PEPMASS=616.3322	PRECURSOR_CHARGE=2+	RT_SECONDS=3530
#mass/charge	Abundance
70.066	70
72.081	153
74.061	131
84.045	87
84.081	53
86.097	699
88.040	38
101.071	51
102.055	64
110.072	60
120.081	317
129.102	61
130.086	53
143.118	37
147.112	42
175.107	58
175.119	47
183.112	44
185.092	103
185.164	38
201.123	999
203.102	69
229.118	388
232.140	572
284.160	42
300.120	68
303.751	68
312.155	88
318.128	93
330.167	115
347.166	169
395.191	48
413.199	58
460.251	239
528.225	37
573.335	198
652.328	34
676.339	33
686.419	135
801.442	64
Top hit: DLTTDLLIN[Deamidated]GR
Estimated confidence: firm, 99%
Molecular formula: C52H90N14O20
Calculated monoisotopic mass: 1230.6456 Da
Matched intensity: 76%
Bond coverage: 9 of 10
Source protein: Large ribosomal subunit protein bL17 (rplQ, A0A3F3H1Z6)
Measured neutral mass: 1230.650 Da
Order not fixed by the main ion series: D1-L2
Annotated peaks: 201.123 a2; 86.097 immonium L/I; 232.140 y2; 229.118 b2; 460.251 y4; 573.335 y5; 347.166 y3; 686.419 y6; 74.061 immonium T; 330.167 b3; 185.092 int. TT-18; 318.128 int. TTD; 312.155 b3-18; 203.102 int. TT; 300.120 int. TTD-18; 801.442 y7; 175.107 int. TT-28; 413.199 b4-18; 175.119 y1; 88.040 a1; 528.225 b5-18

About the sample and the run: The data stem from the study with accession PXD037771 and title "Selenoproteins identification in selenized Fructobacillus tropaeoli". Origin (species): Fructobacillus tropaeoli. Sample conditions: strain: CRL 2034; material: cell-free extract; medium: MRSf; time: 24 h growth; extract: size-exclusion chromatography selenium peak fraction, trypsin digest. Proteolysis: trypsin. Instrument: Q Exactive HF; fragmentation: HCD.